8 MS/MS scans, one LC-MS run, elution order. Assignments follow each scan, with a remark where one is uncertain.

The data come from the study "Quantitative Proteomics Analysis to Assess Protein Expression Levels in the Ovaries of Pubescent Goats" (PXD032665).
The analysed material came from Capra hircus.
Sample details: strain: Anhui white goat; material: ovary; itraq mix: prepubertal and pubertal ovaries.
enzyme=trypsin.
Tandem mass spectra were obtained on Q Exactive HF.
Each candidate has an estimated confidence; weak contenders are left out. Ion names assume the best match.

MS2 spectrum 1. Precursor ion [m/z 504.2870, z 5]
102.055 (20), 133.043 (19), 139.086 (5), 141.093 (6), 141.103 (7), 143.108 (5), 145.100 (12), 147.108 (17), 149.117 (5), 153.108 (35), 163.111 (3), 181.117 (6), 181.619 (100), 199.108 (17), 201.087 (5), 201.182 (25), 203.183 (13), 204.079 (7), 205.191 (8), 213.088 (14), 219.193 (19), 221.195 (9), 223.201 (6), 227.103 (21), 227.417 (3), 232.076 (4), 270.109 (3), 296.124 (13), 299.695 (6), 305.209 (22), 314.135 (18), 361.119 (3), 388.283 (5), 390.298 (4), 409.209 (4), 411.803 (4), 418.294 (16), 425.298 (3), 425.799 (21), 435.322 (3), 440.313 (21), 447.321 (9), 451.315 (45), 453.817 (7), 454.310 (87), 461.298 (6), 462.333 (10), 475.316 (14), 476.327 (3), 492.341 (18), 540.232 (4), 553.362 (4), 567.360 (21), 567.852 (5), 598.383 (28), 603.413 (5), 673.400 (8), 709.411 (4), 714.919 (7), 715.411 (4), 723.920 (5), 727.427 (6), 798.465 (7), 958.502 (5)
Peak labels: y1 (451.315), y2 (598.383), y2(2+) (299.695), y3 (727.427), y4 (798.465), y5 (958.502), b1 (418.294), b2(2+) (425.799), b4(2+) (567.360), b6(2+) (673.400), b7(2+) (723.920), y3-18 (709.411), b7-18(2+) (714.919), b7-17(2+) (715.411), a1 (390.298), int PDT-18 (296.124), int PDT (314.135), int C[Carbamidomethyl]AE (361.119), Imm-E (102.055), Imm-C(cam) (133.043), cleaved tag (305.209)
Top candidate: [iTRAQ8plex]-LK[iTRAQ8plex]PE[Carbamidomethyl]PDTLC[Carbamidomethyl]AEFK[iTRAQ8plex] (prob. 65%) / [iTRAQ8plex]-LK[iTRAQ8plex]PEPD[Carbamidomethyl]TLC[Carbamidomethyl]AEFK[iTRAQ8plex] (prob. 5%)
The doubt is over which residue is modified.

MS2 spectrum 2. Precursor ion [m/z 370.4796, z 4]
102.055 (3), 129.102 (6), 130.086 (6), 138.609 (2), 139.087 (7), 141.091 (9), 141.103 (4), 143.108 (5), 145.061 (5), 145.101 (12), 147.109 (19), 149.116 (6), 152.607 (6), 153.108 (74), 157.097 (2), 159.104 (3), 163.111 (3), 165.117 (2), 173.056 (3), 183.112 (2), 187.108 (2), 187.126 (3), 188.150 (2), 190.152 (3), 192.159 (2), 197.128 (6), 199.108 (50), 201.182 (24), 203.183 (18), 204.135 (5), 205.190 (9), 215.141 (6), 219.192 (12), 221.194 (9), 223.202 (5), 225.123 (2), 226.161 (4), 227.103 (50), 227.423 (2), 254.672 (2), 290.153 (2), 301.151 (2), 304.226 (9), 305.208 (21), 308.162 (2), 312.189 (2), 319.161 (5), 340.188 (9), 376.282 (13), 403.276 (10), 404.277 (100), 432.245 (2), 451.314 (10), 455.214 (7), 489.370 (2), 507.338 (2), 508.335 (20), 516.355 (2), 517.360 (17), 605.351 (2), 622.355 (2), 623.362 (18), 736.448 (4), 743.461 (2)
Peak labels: y1 (451.314), y1(2+) (226.161), y2 (508.335), y2(2+) (254.672), y3 (623.362), y4 (736.448), b1 (404.277), b2 (517.360), b4 (743.461), y3-18 (605.351), a1 (376.282), a2 (489.370), Imm-E (102.055), cleaved tag (305.208)
Top candidate: [iTRAQ8plex]-VIPELN[Deamidated]GK[iTRAQ8plex] (prob. 99%)
Modified residues: an iTRAQ 8-plex tag on the N-terminus, deamidation on N6 and an iTRAQ 8-plex tag on K8 | Calculated mass: 1477.8966 Da | Intensity explained: 33%

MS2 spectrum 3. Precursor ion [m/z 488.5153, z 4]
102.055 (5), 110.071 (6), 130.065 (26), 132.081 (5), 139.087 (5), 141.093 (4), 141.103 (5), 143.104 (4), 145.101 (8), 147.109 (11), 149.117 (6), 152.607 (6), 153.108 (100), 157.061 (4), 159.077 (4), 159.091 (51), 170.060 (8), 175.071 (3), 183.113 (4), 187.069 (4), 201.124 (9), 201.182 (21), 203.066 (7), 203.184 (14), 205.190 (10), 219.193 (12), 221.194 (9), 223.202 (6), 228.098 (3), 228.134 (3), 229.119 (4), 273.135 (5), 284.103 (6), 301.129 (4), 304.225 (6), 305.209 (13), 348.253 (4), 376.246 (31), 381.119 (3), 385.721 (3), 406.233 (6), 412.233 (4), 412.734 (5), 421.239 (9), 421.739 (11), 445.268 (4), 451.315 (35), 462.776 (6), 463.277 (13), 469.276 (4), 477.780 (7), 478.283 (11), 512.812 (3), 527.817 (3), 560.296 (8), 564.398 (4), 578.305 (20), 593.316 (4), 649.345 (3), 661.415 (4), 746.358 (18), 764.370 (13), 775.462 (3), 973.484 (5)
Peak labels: -
Top candidate: none found

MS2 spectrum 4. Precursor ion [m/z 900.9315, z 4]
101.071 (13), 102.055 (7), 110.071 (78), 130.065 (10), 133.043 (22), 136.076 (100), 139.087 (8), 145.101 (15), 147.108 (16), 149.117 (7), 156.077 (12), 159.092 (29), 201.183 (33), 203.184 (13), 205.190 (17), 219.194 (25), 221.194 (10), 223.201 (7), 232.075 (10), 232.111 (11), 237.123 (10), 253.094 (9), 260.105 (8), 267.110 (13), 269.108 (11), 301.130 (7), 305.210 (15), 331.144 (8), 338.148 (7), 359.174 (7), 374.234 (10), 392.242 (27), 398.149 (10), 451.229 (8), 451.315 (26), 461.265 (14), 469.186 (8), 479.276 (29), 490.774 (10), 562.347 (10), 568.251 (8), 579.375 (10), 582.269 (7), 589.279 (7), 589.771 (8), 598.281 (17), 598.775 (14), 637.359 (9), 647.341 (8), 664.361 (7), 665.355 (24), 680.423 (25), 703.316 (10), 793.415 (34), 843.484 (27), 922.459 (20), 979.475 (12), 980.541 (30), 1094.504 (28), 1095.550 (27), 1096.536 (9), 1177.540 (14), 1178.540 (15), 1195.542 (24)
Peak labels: y1 (451.315), y2 (579.375), y3 (680.423), y4 (843.484), y5 (980.541), y5(2+) (490.774), b1 (392.242), b2 (479.276), b3 (665.355), b4 (793.415), b5 (922.459), b6 (979.475), b7 (1094.504), b8 (1195.542), y2-17 (562.347), y8-17(2+) (664.361), b2-18 (461.265), b3-18 (647.341), b8-18 (1177.540), a3 (637.359), int AC[Carbamidomethyl] (232.075), int C[Carbamidomethyl]V-28 (232.111), int C[Carbamidomethyl]V (260.105), int HE (267.110), int MH (269.108), int HY (301.130), int AC[Carbamidomethyl]V (331.144), int C[Carbamidomethyl]VV (359.174), int MHE (398.149), int HEAL (451.229), int MHEA (469.186), Imm-Q (101.071), Imm-E (102.055), Imm-H (110.071), Imm-C(cam) (133.043), Imm-Y (136.076), Imm-W (159.092), cleaved tag (305.210), b8-18 iso1 (1178.540)
Top candidate: [iTRAQ8plex]-SSWQEGDTYAC[Carbamidomethyl]VVMHEALHNHYTQK[iTRAQ8plex] with an M+1 precursor (prob. 45%) / [iTRAQ8plex]-SSWQEGDTYAC[Carbamidomethyl]VVMHEALHN[Deamidated]HYTQK[iTRAQ8plex] (prob. 35%)
The 1 Da shift has two readings: isotope or deamidation.

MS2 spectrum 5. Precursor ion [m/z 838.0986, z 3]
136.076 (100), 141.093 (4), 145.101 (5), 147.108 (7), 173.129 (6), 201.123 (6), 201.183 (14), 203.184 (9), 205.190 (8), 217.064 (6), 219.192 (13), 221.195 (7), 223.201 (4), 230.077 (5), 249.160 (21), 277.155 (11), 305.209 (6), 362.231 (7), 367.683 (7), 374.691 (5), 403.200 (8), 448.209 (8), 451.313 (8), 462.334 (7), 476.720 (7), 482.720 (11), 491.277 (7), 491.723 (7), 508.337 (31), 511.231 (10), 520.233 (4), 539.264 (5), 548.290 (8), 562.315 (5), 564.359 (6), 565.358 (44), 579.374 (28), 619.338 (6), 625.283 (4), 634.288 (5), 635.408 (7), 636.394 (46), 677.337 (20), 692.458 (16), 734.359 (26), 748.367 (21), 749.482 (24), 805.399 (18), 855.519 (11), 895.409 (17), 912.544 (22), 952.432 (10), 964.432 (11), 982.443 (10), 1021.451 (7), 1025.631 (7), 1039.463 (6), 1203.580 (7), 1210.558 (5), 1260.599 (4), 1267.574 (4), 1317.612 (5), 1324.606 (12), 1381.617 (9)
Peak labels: y1 (451.313), y2 (508.337), y3 (579.374), y4 (692.458), y5 (855.519), b1 (362.231), b2 (491.277), b3 (562.315), b4 (734.359), b5 (805.399), b6 (952.432), b7 (1039.463), b9 (1267.574), b10 (1324.606), b11 (1381.617), b7-18 (1021.451), b9-64 (1203.580), b10-64 (1260.599), b11-64 (1317.612), int DGG (230.077), Imm-Y (136.076), cleaved tag (305.209)
Top candidate: [iTRAQ8plex]-GEAD[Carbamidomethyl]AM[Oxidation]SLDGGYLYIAGK[iTRAQ8plex] (prob. 30%) / [iTRAQ8plex]-GE[Carbamidomethyl]ADAM[Oxidation]SLDGGYLYIAGK[iTRAQ8plex] (prob. 15%) / [iTRAQ8plex]-GEADAM[Oxidation]SLD[Carbamidomethyl]GGYLYIAGK[iTRAQ8plex] (prob. 10%)
The doubt is over which residue is modified.

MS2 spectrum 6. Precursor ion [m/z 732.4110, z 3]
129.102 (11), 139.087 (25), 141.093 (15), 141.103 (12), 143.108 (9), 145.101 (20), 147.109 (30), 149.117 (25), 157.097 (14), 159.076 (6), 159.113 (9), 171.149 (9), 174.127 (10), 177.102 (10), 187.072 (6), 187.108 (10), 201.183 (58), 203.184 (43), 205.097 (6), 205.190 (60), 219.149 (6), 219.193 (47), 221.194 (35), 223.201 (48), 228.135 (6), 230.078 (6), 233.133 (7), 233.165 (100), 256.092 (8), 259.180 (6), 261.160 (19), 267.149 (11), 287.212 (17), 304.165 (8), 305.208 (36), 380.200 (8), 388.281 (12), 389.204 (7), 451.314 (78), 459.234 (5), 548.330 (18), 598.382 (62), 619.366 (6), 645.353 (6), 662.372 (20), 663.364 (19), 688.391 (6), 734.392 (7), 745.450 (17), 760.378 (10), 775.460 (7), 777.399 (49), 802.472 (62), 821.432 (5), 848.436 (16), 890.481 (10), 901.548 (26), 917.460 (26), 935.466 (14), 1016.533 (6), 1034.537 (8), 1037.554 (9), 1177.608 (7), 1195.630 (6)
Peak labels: y1 (451.314), y2 (598.382), y3 (745.450), y4 (802.472), y5 (901.548), b2 (261.160), b6 (1037.554), b8 (1195.630), b8-18 (1177.608), b10-18(2+) (688.391), a2 (233.165), int VGF (304.165), int K[iTRAQ8plex]DA (619.366), int NDK[iTRAQ8plex] (662.372), int DK[iTRAQ8plex]DA (734.392), int INDK[iTRAQ8plex] (775.460), int NDK[iTRAQ8plex]D (777.399)
Top candidate: FINDK[iTRAQ8plex]DASVVGFFK[iTRAQ8plex] (prob. 99%)
Modified residues: an iTRAQ 8-plex tag on K5 and an iTRAQ 8-plex tag on K14 | Calculated mass: 2194.2248 Da | Intensity explained: 38%

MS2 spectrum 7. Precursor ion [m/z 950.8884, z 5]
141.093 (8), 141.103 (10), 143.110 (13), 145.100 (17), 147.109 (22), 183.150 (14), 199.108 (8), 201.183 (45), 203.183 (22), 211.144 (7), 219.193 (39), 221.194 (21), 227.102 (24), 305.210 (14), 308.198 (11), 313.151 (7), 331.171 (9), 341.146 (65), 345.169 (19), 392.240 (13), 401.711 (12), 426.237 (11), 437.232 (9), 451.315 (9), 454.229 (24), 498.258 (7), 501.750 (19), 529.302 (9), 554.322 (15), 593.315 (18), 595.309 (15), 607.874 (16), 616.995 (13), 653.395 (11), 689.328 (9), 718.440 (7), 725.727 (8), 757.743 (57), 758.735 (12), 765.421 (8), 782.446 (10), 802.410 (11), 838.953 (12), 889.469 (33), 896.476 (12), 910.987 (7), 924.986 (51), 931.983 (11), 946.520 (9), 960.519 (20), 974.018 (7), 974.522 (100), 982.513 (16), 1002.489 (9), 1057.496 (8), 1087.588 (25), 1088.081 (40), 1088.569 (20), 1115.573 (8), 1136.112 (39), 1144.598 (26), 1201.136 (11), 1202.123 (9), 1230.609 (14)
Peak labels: y1 (451.315), b1 (392.240), b2 (529.302), b3 (689.328), b3(2+) (345.169), b4 (802.410), b4(2+) (401.711), b5(2+) (437.232), b6 (1002.489), b6(2+) (501.750), b7 (1115.573), b8 (1230.609), b10(2+) (889.469), b10(3+) (593.315), b11(2+) (924.986), b11(3+) (616.995), b12(2+) (974.522), b14(2+) (1087.588), b15(2+) (1144.598), b16(2+) (1201.136), int LPP (308.198), int PEN (341.146), int PENL (454.229), int K[iTRAQ8plex]DAV (718.440), cleaved tag (305.210), b14(2+) iso1 (1088.081)
Top candidate: [iTRAQ8plex]-SHC[Carbamidomethyl]IAEIDK[iTRAQ8plex]DAVPENLPPLTADFAEDK[iTRAQ8plex]EVC[Carbamidomethyl]K[iTRAQ8plex] with a sodium ion in place of a proton (+21.982 Da) (unlocalised) (prob. 90%)

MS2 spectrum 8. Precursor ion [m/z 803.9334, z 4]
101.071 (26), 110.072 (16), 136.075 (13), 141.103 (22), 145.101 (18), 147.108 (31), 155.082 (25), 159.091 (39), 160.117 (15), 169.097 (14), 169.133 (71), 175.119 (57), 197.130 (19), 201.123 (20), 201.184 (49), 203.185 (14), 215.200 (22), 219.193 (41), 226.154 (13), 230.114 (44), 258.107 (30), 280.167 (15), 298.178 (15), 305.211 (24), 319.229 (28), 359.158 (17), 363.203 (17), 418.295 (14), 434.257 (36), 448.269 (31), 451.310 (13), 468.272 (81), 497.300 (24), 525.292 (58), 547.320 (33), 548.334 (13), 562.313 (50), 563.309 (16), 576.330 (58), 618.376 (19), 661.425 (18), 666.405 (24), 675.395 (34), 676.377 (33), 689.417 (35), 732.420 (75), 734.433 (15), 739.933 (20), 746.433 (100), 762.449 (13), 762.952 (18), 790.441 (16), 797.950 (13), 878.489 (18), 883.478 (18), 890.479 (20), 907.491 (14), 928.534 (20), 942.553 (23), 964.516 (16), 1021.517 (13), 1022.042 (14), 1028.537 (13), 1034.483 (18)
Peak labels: y1 (175.119), y5 (547.320), y10(2+) (739.933), y12(2+) (890.479), y14(2+) (1028.537), b1 (434.257), b2 (562.313), b3 (675.395), b4 (732.420), b6 (928.534), int PVT-18 (280.167), int PVT (298.178), int TQE (359.158), int K[iTRAQ8plex]ETA (734.433), Imm-Q (101.071), Imm-W (159.091), cleaved tag (305.211)
Top candidate: [iTRAQ8plex]-EQLGPVTQEFWDNLE[Methyl]K[iTRAQ8plex]ETASLR (prob. 15%) / [iTRAQ8plex]-EQLGPVTQEFWDNLEK[iTRAQ8plex]E[Methyl]TASLR (prob. 15%) / [iTRAQ8plex]-EQLGPVTQE[Methyl]FWDNLEK[iTRAQ8plex]ETASLR (prob. 5%)
The doubt is over which residue is modified.